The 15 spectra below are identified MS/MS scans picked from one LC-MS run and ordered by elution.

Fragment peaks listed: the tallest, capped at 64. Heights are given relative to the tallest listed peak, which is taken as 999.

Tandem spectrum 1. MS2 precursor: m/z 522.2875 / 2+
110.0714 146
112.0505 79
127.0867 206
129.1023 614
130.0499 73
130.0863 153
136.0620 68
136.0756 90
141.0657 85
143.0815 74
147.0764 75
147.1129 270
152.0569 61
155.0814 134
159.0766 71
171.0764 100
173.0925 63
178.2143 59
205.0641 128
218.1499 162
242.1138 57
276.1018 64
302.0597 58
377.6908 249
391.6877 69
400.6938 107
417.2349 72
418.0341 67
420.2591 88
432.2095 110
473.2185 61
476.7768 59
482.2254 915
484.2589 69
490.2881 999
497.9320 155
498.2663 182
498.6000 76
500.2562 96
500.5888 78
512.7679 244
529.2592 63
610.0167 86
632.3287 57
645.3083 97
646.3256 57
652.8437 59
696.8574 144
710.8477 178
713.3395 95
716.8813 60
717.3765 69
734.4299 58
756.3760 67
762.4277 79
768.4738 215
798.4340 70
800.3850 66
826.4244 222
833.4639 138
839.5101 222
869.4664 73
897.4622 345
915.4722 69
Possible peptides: {"GM(+15.99)APRPSLAK": 0.99}
Theoretical neutral mass: 1042.5594 Da; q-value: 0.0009
Assignments: 129.10 y1-H2O; 130.09 y1-NH3; 141.07 b2-CH4SO; 147.11 y1; 205.06 b2; 218.15 y2; 276.10 b3; 420.26 y8^2+; 490.29 parent-CH4SO^2+; 529.26 b5; 713.34 b7; 762.43 b8-CH4SO; 768.47 y7; 798.43 a8; 826.42 b8; 833.46 b9-CH4SO; 839.51 y8; 869.47 a9; 897.46 b9

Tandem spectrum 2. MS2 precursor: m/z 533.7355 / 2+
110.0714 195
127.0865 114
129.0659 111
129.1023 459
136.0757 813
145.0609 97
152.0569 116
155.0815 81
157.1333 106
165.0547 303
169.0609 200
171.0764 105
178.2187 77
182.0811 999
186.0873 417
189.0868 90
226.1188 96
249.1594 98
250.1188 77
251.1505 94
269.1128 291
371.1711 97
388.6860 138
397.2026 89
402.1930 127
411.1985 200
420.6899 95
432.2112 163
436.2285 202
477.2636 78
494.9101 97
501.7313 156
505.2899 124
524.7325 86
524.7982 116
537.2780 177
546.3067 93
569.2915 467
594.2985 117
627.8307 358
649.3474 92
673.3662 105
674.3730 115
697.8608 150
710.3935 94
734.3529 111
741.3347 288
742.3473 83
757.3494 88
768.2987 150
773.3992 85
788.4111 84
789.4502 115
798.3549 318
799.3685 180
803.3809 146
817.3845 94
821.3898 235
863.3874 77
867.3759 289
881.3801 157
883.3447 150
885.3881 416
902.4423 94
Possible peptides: {"GQIHTGM(+15.99)GSY": 0.99}
Theoretical neutral mass: 1065.4549 Da; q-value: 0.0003
Assignments: 110.07 Imm-H; 136.08 Imm-Y; 145.06 int GS; 169.06 b2-NH3; 182.08 y1; 186.09 b2; 251.15 int IH; 269.11 y2; 371.17 b7^2+; 436.23 b4; 524.73 parent-H2O^2+; 537.28 b5; 594.30 b6; 734.35 b8-CH4SO; 741.33 b7; 768.30 y7; 798.35 b8; 817.38 y8-CH4SO; 821.39 b9-CH4SO; 867.38 b9-H2O; 881.38 y8; 885.39 b9

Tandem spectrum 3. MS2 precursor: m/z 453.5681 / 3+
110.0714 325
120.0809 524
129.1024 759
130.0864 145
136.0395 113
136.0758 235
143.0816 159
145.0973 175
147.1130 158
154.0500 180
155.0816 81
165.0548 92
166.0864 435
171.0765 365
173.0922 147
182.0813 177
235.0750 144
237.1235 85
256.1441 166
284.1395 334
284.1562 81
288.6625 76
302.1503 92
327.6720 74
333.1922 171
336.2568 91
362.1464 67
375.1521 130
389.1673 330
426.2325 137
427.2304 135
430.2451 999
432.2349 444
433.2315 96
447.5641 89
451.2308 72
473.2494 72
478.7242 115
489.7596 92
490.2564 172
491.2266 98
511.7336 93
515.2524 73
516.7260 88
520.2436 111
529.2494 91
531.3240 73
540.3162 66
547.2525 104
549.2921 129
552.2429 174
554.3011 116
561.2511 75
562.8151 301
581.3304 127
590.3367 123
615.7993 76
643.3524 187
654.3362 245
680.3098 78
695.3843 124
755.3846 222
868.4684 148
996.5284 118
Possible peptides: {"SM(+15.99)KQLTSHPWK": 0.99}
Theoretical neutral mass: 1357.6813 Da; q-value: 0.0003
Assignments: 110.07 Imm-H; 129.10 y1-H2O; 130.09 y1-NH3; 147.11 y1; 171.08 b2-CH4SO; 235.08 b2; 284.16 y4^2+; 327.67 y5^2+; 333.19 y2; 427.23 b4-CH4SO; 430.25 y3; 432.23 parent-CH4SO^3+; 447.56 parent-H2O^3+; 489.76 y8-H2O^2+; 490.26 y8-NH3^2+; 491.23 b4; 540.32 b5-CH4SO; 549.29 y4-H2O; 554.30 y9-NH3^2+; 562.82 y9^2+; 654.34 y5; 755.38 y6; 868.47 y7; 996.53 y8

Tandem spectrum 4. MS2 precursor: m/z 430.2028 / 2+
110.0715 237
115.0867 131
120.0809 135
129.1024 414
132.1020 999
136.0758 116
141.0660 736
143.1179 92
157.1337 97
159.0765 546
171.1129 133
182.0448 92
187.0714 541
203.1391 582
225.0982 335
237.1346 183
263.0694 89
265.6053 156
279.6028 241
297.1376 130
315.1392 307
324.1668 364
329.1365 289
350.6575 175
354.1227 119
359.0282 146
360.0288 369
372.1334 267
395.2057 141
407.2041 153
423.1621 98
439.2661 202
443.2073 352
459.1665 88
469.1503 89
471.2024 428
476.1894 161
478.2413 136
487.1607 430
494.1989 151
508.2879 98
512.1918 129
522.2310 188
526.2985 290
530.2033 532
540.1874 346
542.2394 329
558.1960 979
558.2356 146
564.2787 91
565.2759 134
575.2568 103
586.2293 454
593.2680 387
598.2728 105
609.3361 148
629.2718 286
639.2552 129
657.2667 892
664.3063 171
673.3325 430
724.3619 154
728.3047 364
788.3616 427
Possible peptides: {"ADM(+15.99)SHVAL": 0.99}
Theoretical neutral mass: 858.3906 Da; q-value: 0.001
Assignments: 110.07 Imm-H; 132.10 y1; 143.12 int VA-CO; 159.08 a2; 171.11 int VA; 187.07 b2; 203.14 y2; 225.10 int SH; 237.13 int HV; 263.07 int DM(+15.99); 279.60 b5^2+; 324.17 int SHV; 329.14 b6^2+; 354.12 int M(+15.99)SH-H2O; 372.13 int M(+15.99)SH; 395.21 int SHVA; 439.27 y4; 471.20 int M(+15.99)SHV; 487.16 int DM(+15.99)SH; 494.20 b5-CH4SO; 508.29 y5-H2O; 526.30 y5; 530.20 a5; 540.19 b5-H2O; 558.20 b5; 593.27 b6-CH4SO; 609.34 y6-CH4SO; 629.27 a6; 639.26 b6-H2O; 657.27 b6; 664.31 b7-CH4SO; 673.33 y6; 724.36 y7-CH4SO; 728.30 b7; 788.36 y7

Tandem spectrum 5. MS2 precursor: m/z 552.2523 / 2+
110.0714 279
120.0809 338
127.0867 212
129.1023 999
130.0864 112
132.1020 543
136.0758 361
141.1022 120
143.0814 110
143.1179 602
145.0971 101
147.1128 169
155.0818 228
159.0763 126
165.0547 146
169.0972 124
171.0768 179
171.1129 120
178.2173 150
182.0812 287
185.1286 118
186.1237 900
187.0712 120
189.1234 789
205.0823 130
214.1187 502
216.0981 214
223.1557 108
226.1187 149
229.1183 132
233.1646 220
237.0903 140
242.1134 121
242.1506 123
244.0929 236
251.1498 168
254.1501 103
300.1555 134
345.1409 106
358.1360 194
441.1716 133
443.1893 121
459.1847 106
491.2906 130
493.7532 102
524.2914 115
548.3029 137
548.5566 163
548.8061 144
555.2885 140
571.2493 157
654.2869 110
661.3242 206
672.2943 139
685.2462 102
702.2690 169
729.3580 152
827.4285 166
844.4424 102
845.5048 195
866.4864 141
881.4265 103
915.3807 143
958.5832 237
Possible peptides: {"NVNDQTNEGI": 0.99}
Theoretical neutral mass: 1102.4891 Da; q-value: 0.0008
Assignments: 132.10 y1; 171.11 y2-H2O; 186.12 a2; 189.12 y2; 214.12 b2; 300.16 y3-H2O; 345.14 int DQT; 358.14 int NDQ; 443.19 b4; 459.18 int NDQT; 571.25 b5; 654.29 b6-H2O; 672.29 b6; 915.38 b8

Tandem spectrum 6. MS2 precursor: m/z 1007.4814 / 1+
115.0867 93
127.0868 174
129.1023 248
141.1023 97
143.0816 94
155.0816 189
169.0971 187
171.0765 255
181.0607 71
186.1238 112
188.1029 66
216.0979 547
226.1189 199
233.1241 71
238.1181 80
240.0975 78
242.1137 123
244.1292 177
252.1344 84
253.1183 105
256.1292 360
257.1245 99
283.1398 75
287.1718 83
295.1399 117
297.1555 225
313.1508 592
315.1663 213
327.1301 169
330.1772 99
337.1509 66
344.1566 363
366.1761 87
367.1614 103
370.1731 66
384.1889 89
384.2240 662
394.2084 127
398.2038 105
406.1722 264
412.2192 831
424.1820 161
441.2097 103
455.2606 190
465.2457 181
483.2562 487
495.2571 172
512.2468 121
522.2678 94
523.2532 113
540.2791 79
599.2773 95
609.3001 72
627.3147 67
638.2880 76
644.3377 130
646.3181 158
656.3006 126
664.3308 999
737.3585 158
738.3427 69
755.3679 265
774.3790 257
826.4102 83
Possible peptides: {"SQQPASGVAY": 0.99}
Theoretical neutral mass: 1006.4720 Da; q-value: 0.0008
Assignments: 188.10 a2; 216.10 b2; 226.12 int SGV-H2O; 238.12 int PAS-H2O; 244.13 int SGV; 253.12 y2; 256.13 int PAS; 297.16 int QPA; 313.15 int PASG; 315.17 int ASGV; 344.16 b3; 384.19 int QPAS; 412.22 int PASGV; 441.21 b4; 483.26 int PASGVA; 512.25 b5; 599.28 b6; 638.29 b7-H2O; 646.32 y7-H2O; 656.30 b7; 664.33 y7; 737.36 b8-H2O; 738.34 b8-NH3; 755.37 b8; 774.38 y8-H2O; 826.41 b9

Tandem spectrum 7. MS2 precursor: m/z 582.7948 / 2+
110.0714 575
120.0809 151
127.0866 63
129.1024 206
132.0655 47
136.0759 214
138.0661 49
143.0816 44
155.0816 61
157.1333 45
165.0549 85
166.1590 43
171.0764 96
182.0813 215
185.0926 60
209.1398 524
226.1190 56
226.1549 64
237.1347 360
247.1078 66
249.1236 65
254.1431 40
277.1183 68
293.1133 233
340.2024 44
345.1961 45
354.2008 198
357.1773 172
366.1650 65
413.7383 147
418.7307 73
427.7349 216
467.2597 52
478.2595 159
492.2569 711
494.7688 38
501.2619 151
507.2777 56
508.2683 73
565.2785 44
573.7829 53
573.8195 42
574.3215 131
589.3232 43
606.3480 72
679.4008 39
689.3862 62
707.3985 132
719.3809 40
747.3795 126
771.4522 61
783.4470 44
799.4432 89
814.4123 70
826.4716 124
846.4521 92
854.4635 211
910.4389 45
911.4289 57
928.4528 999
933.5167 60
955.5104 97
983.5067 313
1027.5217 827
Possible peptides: {"HVNRVTFEY": 0.99}
Theoretical neutral mass: 1163.5724 Da; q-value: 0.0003
Assignments: 110.07 Imm-H; 120.08 Imm-F; 136.08 Imm-Y; 182.08 y1; 209.14 a2; 237.13 b2; 249.12 int TF; 254.14 b4^2+; 277.12 int FE; 293.11 y2-H2O; 345.20 b6-H2O^2+; 354.20 b6^2+; 418.73 b7-H2O^2+; 427.73 b7^2+; 492.26 b8^2+; 507.28 b4; 573.78 parent-H2O^2+; 589.32 b5-NH3; 606.35 b5; 679.40 a6; 689.39 b6-H2O; 707.40 b6; 814.41 y6; 826.47 a7; 854.46 b7; 910.44 y7-H2O; 911.43 y7-NH3; 928.45 y7; 955.51 a8; 983.51 b8; 1027.52 y8

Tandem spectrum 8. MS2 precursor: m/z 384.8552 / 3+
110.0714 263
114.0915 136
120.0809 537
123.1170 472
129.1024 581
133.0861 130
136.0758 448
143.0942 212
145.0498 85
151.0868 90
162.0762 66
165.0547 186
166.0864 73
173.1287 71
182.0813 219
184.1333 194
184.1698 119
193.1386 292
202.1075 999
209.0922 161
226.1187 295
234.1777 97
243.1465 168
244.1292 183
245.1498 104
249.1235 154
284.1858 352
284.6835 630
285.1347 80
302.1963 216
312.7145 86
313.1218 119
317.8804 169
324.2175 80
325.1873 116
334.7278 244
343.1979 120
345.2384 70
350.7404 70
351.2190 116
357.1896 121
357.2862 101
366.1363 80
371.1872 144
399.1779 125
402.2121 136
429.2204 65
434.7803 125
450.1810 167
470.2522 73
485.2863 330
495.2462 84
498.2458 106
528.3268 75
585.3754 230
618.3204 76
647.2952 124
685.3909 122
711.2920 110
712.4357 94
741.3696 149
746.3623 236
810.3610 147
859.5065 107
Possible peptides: {"VDKVNFHM(+15.99)F": 0.90}
Theoretical neutral mass: 1151.5434 Da; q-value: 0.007
Assignments: 110.07 Imm-H; 120.08 Imm-F; 166.09 y1; 249.12 y2-CH4SO; 313.12 y2; 325.19 b3-H2O; 343.20 b3; 450.18 y3; 647.30 y5-CH4SO; 711.29 y5; 746.36 y6-CH4SO; 810.36 y6

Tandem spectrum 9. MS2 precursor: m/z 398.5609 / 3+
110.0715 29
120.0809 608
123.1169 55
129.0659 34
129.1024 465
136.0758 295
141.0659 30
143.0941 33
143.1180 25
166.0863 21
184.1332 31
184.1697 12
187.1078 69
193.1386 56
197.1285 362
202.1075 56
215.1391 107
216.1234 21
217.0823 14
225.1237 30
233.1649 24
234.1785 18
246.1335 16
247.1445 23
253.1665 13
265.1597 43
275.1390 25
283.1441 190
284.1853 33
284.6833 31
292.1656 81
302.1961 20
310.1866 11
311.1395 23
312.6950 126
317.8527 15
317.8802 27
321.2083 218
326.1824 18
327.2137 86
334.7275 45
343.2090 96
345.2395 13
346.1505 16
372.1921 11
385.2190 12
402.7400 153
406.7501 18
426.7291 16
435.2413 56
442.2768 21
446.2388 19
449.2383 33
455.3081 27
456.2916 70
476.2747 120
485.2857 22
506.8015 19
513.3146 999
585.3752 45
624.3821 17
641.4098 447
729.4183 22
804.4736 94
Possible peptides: {"ELFYKGIRPA": 0.99}
Theoretical neutral mass: 1192.6604 Da; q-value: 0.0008
Assignments: 120.08 Imm-F; 136.08 Imm-Y; 187.11 y2; 215.14 a2; 225.12 b2-H2O; 283.14 int FY-CO; 292.17 int YK; 311.14 int FY; 312.70 y6-NH3^2+; 317.85 y8^3+; 321.21 y6^2+; 326.18 y3-NH3; 327.21 int GIR; 343.21 y3; 372.19 b3-H2O; 402.74 y7^2+; 455.31 int KGIR; 456.29 y4; 476.27 y8^2+; 513.31 y5; 624.38 y6-NH3; 641.41 y6; 804.47 y7

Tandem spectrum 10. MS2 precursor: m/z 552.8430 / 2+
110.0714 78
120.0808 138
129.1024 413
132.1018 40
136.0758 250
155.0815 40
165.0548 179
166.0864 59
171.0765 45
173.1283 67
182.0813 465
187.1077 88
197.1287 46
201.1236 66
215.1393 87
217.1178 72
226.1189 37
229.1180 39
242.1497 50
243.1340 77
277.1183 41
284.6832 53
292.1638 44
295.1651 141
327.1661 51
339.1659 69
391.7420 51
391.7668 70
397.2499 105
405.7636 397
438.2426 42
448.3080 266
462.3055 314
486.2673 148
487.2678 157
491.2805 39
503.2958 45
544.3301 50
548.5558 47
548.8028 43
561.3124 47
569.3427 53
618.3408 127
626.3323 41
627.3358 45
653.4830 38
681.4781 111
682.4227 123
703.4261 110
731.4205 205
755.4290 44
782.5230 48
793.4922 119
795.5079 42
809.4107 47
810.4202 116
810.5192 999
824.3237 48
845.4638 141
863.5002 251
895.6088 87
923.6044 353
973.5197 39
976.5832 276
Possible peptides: {"KLARIVEIY": 0.98}
Theoretical neutral mass: 1103.6703 Da; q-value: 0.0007
Assignments: 136.08 Imm-Y; 182.08 y1; 201.12 int VE-CO; 215.14 int EI-CO; 229.12 int VE; 243.13 int EI; 295.17 y2; 397.25 b7-NH3^2+; 405.76 b7^2+; 462.31 b8^2+; 544.33 parent-NH3^2+; 653.48 a6; 681.48 b6; 782.52 a7; 793.49 b7-NH3; 810.52 b7; 863.50 y7; 895.61 a8; 923.60 b8; 976.58 y8

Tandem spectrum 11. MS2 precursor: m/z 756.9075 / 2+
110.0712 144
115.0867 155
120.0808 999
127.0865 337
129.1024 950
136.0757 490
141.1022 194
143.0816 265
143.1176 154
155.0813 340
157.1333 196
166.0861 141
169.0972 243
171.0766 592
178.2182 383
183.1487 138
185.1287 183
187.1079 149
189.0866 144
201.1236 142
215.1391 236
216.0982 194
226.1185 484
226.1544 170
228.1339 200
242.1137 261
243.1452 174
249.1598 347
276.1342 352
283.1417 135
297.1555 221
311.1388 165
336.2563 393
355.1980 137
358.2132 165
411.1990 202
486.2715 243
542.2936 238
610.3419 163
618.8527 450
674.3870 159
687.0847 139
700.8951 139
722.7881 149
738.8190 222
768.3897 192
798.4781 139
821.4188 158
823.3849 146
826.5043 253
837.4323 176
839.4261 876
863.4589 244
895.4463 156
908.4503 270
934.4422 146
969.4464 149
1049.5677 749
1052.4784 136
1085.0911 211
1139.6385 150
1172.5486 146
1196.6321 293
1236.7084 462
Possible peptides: {"AINKDPEAPIFQVA": 0.90}
Theoretical neutral mass: 1511.7984 Da; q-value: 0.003
Assignments: 120.08 Imm-F; 157.13 a2; 185.13 b2; 358.21 int PIF; 486.27 int PIFQ; 542.29 b5; 674.39 y6; 768.39 b7; 821.42 b8-H2O; 839.43 b8; 1049.57 b10; 1196.63 b11

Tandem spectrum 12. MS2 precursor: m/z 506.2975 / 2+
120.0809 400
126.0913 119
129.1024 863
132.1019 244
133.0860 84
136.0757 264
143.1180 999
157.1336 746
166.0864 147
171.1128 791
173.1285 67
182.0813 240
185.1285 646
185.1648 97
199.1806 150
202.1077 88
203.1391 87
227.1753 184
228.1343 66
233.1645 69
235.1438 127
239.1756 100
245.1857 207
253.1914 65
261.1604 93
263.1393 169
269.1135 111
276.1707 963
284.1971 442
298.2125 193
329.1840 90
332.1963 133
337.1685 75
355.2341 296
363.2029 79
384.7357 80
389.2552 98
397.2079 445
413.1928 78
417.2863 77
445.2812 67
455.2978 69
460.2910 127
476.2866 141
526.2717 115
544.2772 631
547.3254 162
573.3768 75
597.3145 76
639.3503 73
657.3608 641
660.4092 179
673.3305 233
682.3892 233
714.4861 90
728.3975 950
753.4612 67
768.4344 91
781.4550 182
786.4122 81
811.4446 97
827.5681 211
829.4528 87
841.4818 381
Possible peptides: {"AVIAIFKSY": 0.99}
Theoretical neutral mass: 1010.5801 Da; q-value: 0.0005
Assignments: 120.08 Imm-F; 136.08 Imm-Y; 143.12 a2; 171.11 b2; 182.08 y1; 233.16 int IF-CO; 261.16 int IF; 269.11 y2; 276.17 int FK; 284.20 b3; 298.21 int IAI; 329.18 y5^2+; 355.23 b4; 363.20 int FKS; 389.26 int IFK; 397.21 y3; 445.28 int IAIF; 460.29 int AIFK; 476.29 int IFKS; 526.27 y4-H2O; 544.28 y4; 639.35 y5-H2O; 657.36 y5; 728.40 y6; 841.48 y7
Another precursor seems to contribute: ALFQHITAL [z=2] - 132.10 y1; 185.13 b2; 203.14 y2; 332.20 b3; 597.31 b5; 682.39 y6; 811.44 b7; 829.45 y7

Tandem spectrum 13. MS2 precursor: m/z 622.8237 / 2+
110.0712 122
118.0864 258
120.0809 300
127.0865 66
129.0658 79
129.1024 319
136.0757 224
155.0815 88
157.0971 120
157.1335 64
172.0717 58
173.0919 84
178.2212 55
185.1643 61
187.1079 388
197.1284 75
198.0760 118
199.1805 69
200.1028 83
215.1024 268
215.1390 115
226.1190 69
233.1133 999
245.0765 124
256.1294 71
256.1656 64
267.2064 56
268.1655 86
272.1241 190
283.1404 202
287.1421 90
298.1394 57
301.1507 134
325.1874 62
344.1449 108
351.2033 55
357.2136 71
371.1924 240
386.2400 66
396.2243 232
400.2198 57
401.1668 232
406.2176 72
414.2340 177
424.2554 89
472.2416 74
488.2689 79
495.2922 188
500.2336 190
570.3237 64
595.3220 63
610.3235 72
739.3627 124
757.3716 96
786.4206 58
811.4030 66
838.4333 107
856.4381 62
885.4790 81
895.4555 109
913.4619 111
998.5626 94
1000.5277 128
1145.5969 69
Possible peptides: {"GAATLVDEVGVDV": 0.99}
Theoretical neutral mass: 1243.6296 Da; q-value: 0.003
Assignments: 118.09 y1; 129.07 b2; 129.10 int VG-CO; 155.08 int AT-H2O; 157.10 int VG; 173.09 int AT; 197.13 int TL-H2O; 200.10 b3; 215.10 y2-H2O; 215.14 int TL; 233.11 y2; 245.08 int DE; 256.17 int VGV; 272.12 int GVD; 283.14 b4-H2O; 301.15 b4; 344.14 int VDE; 357.21 int AATL; 371.19 y4-H2O; 386.24 a5; 396.22 b5-H2O; 401.17 int DEVG; 414.23 b5; 488.27 y5; 495.29 b6-H2O; 610.32 b7-H2O; 739.36 b8-H2O; 757.37 b8; 838.43 b9-H2O; 856.44 b9; 895.46 b10-H2O; 913.46 b10

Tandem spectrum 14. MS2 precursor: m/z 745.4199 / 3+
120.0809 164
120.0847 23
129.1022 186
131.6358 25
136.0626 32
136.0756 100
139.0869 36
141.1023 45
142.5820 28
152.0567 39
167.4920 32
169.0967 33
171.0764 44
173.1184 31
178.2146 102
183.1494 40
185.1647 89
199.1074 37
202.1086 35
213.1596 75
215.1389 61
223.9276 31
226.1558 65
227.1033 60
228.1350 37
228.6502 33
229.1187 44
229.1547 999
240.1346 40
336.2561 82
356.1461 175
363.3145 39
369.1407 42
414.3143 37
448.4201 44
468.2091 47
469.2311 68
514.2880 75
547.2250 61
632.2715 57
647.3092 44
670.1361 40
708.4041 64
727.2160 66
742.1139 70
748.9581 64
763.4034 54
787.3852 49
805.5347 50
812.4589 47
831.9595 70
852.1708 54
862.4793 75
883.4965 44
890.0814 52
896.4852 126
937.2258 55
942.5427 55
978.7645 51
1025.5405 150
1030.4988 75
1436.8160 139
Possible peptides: {"VLVAQHDVYKGLLPEELTPL": 0.90}
Theoretical neutral mass: 2233.2358 Da; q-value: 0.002
Assignments: 136.08 Imm-Y; 185.16 a2; 213.16 b2; 229.15 y2; 356.15 int PEE; 469.23 int LPEE; 763.40 b7; 831.96 b15^2+; 862.48 b8; 896.49 b16^2+; 1025.54 b9; 1436.82 b13

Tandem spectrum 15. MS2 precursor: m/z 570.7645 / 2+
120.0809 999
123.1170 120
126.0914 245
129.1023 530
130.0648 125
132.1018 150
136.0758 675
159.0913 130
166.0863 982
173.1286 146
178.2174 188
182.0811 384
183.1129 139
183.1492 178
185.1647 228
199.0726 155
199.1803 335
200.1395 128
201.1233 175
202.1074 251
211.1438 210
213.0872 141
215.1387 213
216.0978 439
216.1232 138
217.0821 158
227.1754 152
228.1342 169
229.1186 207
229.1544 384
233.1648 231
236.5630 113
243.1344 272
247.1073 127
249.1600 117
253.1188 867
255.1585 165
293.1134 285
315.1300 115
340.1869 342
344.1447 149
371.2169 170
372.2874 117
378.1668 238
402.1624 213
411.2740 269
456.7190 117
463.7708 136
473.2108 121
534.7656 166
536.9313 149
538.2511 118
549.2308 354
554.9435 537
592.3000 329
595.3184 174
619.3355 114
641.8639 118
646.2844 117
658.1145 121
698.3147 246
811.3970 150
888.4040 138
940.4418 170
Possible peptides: {"SQADFPLESF": 0.99}
Theoretical neutral mass: 1139.5135 Da; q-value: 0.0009
Assignments: 120.08 Imm-F; 166.09 y1; 199.07 b2-NH3; 216.10 b2; 253.12 y2; 315.13 int QAD; 340.19 int PLE; 402.16 b4; 549.23 b5; 592.30 y5; 646.28 b6; 888.40 b8

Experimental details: The origin of the sample is Homo sapiens. Sample conditions: extract: HLA-I bound peptides (immunoprecipitation). No protease step here; the peptides were measured undigested. Mass spectrometer: Orbitrap Fusion Lumos. Fragmentation method: HCD.